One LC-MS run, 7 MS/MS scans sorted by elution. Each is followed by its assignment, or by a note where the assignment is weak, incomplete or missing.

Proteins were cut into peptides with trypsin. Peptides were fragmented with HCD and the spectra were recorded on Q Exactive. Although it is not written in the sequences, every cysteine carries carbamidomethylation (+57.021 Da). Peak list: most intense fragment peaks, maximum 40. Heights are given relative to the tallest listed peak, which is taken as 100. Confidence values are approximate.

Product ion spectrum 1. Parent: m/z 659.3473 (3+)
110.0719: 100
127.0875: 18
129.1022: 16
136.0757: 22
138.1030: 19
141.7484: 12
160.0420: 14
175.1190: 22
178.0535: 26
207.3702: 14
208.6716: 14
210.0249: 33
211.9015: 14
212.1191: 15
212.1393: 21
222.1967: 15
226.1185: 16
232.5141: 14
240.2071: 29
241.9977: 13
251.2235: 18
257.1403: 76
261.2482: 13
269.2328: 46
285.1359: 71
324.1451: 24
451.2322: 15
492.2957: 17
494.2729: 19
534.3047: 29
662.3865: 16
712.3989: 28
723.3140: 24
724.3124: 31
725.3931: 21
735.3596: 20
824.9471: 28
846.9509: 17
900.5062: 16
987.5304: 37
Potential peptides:
1. HFGPAPGAPRSHTKPYVR at M+1 [0.65]
Measured neutral mass: 1975.020 Da (M+1 peak)
Peaks accounted for: 110.07: imm(H); 136.08: imm(Y); 175.12: y1; 226.12: internal-GPA; 257.14: a2; 285.14: b2; 324.15: b3-H2O; 494.27: y8++; 534.30: y4; 735.36: b8; 900.51: y7; 987.53: y8

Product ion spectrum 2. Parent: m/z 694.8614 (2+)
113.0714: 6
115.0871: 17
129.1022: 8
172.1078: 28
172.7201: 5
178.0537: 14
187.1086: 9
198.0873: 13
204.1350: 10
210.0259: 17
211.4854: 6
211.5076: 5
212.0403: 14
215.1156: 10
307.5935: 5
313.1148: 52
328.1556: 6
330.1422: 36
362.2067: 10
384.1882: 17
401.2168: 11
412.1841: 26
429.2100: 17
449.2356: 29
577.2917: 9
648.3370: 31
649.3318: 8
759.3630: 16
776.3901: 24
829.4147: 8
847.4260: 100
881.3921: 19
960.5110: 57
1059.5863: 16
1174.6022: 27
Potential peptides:
1. GR(+0.98)DVIAQAQSGTGK [0.90]
PTMs: citrullination on R2
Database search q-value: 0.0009
Measured neutral mass: 1387.708 Da
Peaks accounted for: 129.10: y1-H2O; 187.11: y2-NH3; 198.09: b2-NH3; 204.14: y2; 215.12: b2; 313.11: b3-NH3; 330.14: b3; 362.21: y4; 401.22: a4; 412.18: b4-NH3; 429.21: b4; 449.24: y5; 577.29: y6; 648.34: y7; 759.36: y8-NH3; 776.39: y8; 829.41: y9-H2O; 847.43: y9; 960.51: y10; 1059.59: y11; 1174.60: y12

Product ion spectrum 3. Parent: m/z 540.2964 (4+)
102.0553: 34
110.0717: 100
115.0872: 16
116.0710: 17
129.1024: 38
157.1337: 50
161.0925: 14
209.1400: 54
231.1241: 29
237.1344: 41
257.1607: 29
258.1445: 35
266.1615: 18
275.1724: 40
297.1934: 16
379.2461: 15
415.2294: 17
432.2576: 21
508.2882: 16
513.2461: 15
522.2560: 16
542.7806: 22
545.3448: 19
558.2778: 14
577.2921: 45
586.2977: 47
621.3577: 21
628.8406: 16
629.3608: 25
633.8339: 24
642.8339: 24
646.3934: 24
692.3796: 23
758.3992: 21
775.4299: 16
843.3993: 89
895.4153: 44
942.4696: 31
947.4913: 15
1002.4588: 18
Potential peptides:
1. KHLEINPDHSIVETLR(+0.98)QK [0.90]
PTMs: citrullination on R16
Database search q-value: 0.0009
Measured neutral mass: 2157.156 Da
Peaks accounted for: 102.06: imm(E); 110.07: imm(H); 129.10: y1-H2O; 257.16: y2-H2O; 258.14: y2-NH3; 266.16: b2; 275.17: y2; 379.25: b3; 415.23: y3-NH3; 432.26: y3; 508.29: b4; 542.78: b9++; 545.34: y4; 577.29: b10-H2O++; 586.30: b10++; 629.36: y5-NH3; 633.83: b11-H2O++; 642.83: b11++; 646.39: y5; 692.38: b12++; 758.40: y6-NH3; 775.43: y6; 947.49: b8

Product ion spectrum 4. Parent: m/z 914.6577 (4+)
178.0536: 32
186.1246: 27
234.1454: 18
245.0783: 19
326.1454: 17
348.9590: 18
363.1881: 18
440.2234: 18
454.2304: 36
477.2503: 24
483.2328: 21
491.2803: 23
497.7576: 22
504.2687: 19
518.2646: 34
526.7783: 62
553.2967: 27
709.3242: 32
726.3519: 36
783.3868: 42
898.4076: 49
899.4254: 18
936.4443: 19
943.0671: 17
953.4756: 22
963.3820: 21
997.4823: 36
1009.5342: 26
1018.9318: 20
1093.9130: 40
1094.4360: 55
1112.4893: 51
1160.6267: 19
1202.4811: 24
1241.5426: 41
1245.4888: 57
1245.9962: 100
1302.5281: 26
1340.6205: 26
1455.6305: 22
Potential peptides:
1. RAN(+0.98)RPEINVISSEDEQEDDDVEDVDYEKESK at M+2 [0.40]
2. RANRPEIN(+0.98)VISSEDEQEDDDVEDVDYEKESK at M+2 [0.25]
3. RANRPEINVISSEDEQ(+0.98)EDDDVEDVDYEKESK at M+2 [0.20]
Measured neutral mass: 3654.602 Da (M+2 peak)
Peaks accounted for under the best match: 234.15: y2; 326.15: b3-NH3; 363.19: y3; 440.22: internal-AN(+0.98)RP; 454.23: internal-PEIN; 491.28: y4; 553.30: internal-PEINV; 783.39: y6; 898.41: y7; 963.38: y16-NH3++; 997.48: y8; 1112.49: y9; 1241.54: y10; 1245.49: y21++; 1246.00: y21++ M+1; 1340.62: y11; 1455.63: y12

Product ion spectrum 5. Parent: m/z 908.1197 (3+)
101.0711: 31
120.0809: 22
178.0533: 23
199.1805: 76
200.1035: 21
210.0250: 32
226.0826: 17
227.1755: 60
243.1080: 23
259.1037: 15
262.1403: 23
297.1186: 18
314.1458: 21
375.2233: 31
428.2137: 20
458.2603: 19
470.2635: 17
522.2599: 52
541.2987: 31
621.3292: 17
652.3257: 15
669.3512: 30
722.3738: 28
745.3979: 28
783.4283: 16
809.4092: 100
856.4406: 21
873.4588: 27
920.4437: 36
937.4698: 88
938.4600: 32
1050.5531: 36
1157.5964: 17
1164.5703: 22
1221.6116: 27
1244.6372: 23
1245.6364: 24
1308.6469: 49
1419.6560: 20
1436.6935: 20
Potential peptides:
1. ILENAQRFN(+0.98)QAQSGNIQSTVM(+15.99)LDK [0.55]
2. ILENAQRFNQ(+0.98)AQSGNIQSTVM(+15.99)LDK [0.15]
3. ILENAQ(+0.98)RFNQAQSGNIQSTVM(+15.99)LDK [0.10]
4. ILENAQRFNQAQ(+0.98)SGNIQSTVM(+15.99)LDK [0.05]
Taxon: Homo sapiens
Measured neutral mass: 2721.337 Da
Peaks accounted for under the best match: 101.07: imm(Q); 120.08: imm(F); 199.18: a2; 200.10: internal-AQ; 227.18: b2; 259.10: internal-SGN; 262.14: y2; 314.15: internal-NAQ; 375.22: y3; 428.21: internal-LENA; 458.26: y4-CH4SO; 470.26: b4; 522.26: y4; 541.30: b5; 621.33: y5; 652.33: b6-NH3; 669.35: b6; 722.37: y6; 809.41: y7; 920.44: y8-NH3; 937.47: y8; 1050.55: y9; 1221.61: y11; 1308.65: y12; 1436.69: y13

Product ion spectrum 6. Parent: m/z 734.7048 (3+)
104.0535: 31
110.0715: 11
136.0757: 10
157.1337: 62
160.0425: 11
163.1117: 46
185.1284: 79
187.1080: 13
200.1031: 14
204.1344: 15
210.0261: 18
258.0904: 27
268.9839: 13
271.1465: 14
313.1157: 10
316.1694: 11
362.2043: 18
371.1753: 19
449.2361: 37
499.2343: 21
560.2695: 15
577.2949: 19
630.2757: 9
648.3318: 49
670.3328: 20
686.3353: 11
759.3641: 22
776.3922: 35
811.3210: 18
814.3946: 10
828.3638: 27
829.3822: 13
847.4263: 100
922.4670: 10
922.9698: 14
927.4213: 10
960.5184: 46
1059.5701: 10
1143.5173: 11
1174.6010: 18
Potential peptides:
1. AIMPCIQGR(+0.98)DVIAQAQSGTGK [0.90]
PTMs: citrullination on R9
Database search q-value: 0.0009
Measured neutral mass: 2201.093 Da
Peaks accounted for: 104.05: imm(M); 157.13: a2; 185.13: b2; 187.11: y2-NH3; 200.10: internal-AQ; 204.13: y2; 258.09: internal-PC; 316.17: b3; 362.20: y4; 371.18: internal-PCI; 449.24: y5; 499.23: internal-PCIQ; 560.27: y6-NH3; 577.29: y6; 648.33: y7; 686.34: b6; 759.36: y8-NH3; 776.39: y8; 814.39: b7; 847.43: y9; 960.52: y10; 1059.57: y11; 1174.60: y12

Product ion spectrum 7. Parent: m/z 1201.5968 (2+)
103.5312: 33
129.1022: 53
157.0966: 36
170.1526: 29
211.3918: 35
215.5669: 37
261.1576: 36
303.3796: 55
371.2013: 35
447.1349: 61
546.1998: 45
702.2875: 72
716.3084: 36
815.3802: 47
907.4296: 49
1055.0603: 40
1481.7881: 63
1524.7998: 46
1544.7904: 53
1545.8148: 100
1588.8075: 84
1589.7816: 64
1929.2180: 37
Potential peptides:
1. GVVDSEDLPLN(+0.98)ISREM(+15.99)LQQNK [0.20]
2. GVVDSEDLPLNISREM(+15.99)LQQ(+0.98)NK [0.20]
3. GVVDSEDLPLNISREM(+15.99)LQ(+0.98)QNK [0.15]
Measured neutral mass: 2401.179 Da
Peaks accounted for under the best match: 129.10: a2; 157.10: b2; 261.16: y2; 371.20: y3-H2O; 447.13: internal-DSED; 702.29: b7; 815.38: b8